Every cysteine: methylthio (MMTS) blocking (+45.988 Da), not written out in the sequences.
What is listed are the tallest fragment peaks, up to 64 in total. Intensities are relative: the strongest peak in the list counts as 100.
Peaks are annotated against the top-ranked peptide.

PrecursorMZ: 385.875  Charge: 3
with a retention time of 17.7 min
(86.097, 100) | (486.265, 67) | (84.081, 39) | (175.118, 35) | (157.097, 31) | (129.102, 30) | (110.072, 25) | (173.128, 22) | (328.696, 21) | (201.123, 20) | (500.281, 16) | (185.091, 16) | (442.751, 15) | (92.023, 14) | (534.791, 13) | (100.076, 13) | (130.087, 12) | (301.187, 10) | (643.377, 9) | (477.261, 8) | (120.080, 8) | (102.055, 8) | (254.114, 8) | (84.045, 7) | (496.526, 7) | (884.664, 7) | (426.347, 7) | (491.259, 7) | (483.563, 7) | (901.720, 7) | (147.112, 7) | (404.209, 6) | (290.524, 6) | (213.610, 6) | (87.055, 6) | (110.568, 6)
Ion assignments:
* 175.118 = y(1) +R
* 500.281 = y(4) +PID
* 328.696 = y(5)^2 +R
* 442.751 = y(7)^2 +LD
* 486.265 = y(8)^2 +S
* 534.791 = y(9)^2 +P
* 185.091 = b(2) +SP
* 477.261 = y(8)-H2O^2
* 254.114 = b(3)-H2O
* 157.097 = a(2)
* 173.128 = SL-CO internal
* 201.123 = SL internal
* 86.097 = immonium L/I
Peptide: SPSLDRPIDR (99%)
PTMs: none; Calculated monoisotopic mass: 1154.6044 Da; Share of listed intensity explained: 60%; Protein's organism: Diaphorina citri

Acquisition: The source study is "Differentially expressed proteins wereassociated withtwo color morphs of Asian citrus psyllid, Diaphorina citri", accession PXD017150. Sample origin: Diaphorina citri. Proteolysis was carried out with trypsin. Instrument | Q Exactive.